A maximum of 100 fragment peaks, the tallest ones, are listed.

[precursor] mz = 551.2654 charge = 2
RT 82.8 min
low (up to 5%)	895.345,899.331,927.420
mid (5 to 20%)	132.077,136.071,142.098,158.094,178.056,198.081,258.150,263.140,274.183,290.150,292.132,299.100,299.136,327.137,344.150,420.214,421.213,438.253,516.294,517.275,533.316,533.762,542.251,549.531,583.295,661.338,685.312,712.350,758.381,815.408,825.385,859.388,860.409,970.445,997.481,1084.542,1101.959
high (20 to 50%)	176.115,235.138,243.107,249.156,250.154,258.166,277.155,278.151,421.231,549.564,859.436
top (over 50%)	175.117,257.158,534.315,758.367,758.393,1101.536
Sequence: [Carbamidomethyl]-GQTPGNSIDR - about even
Observed mass: 1100.516 Da
Annotation: {"158.094": "y1-NH3", "175.117": "y1", "243.107": "b2", "290.150": "y2", "344.150": "b3", "421.213": "y8-H2O 2+", "661.338": "y6", "758.381": "y7", "859.436": "y8", "927.420": "b9", "970.445": "y9-NH3", "1101.536": "precursor"}

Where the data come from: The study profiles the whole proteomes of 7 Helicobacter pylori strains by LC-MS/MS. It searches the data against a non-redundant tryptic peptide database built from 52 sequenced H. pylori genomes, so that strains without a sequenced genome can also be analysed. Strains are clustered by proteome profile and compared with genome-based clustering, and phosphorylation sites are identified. Conditions of this sample: organism: Helicobacter pylori. enzyme=trypsin.